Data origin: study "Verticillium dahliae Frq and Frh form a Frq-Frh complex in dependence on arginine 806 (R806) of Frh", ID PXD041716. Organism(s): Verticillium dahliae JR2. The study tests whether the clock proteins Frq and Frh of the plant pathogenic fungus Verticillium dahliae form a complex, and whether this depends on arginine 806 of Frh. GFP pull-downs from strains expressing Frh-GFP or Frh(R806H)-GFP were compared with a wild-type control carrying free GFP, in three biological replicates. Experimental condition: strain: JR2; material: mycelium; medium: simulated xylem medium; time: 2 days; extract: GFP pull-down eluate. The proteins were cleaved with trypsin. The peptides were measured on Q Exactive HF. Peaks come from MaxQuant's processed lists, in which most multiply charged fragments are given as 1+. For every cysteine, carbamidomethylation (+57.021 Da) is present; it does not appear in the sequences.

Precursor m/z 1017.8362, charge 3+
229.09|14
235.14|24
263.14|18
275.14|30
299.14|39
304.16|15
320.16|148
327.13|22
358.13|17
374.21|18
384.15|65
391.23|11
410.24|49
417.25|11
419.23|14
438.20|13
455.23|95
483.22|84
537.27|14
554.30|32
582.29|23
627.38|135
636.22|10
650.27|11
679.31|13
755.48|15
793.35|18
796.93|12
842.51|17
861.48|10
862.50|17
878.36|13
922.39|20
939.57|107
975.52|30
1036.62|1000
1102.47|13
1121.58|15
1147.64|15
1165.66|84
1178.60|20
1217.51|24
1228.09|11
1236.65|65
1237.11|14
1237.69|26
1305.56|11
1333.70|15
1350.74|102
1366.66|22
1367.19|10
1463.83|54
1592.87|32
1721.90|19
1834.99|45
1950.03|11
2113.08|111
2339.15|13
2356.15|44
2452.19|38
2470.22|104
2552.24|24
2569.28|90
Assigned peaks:
| m/z | ion |
|---|---|
| 229.09 | int. NN |
| 235.14 | int. YV-CO |
| 263.14 | int. YV |
| 299.14 | int. YY-CO |
| 304.16 | y2 |
| 320.16 | b3 |
| 327.13 | int. YY |
| 384.15 | int. GYY |
| 410.24 | int. PPSK |
| 417.25 | y3 |
| 455.23 | a4 |
| 483.22 | b4 |
| 554.30 | a5 |
| 582.29 | b5 |
| 627.38 | y5 |
| 679.31 | b6-NH3 |
| 755.48 | y6 |
| 793.35 | b7-NH3 |
| 796.93 | y14++ |
| 842.51 | y7 |
| 922.39 | b8-NH3 |
| 939.57 | y8 |
| 975.52 | y17++ |
| 1036.62 | y9 |
| 1121.58 | y19++ |
| 1147.64 | y10-H2O |
| 1165.66 | y10 |
| 1178.60 | y20++ |
| 1217.51 | b10 |
| 1333.70 | y12-NH3 |
| 1350.74 | y12 |
| 1366.66 | y23++ |
| 1463.83 | y13 |
| 1592.87 | y14 |
| 1721.90 | y15 |
| 1834.99 | y16 |
| 1950.03 | y17 |
| 2113.08 | y18 |
| 2339.15 | y20-NH3 |
| 2356.15 | y20 |
| 2452.19 | y21-H2O |
| 2470.22 | y21 |
| 2552.24 | y22-NH3 |
| 2569.28 | y22 |
First choice: VGYYVNNEYDLEELNAEPPSKPIIER
Confidence in the match: 0.99
Not ruled out: none close
PTMs: none
Molecular formula: C137H207N33O46
Error: -0.2 ppm
Share of listed intensity explained: 90%
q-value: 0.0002
Protein match: Anti-silencing function protein 1 (BJF96_g6965, A0A2J8FAI9)
Position in protein: 109-134
Order not fixed by the main ion series: V1-Y3, N15-A16, P22-I23, E25-R26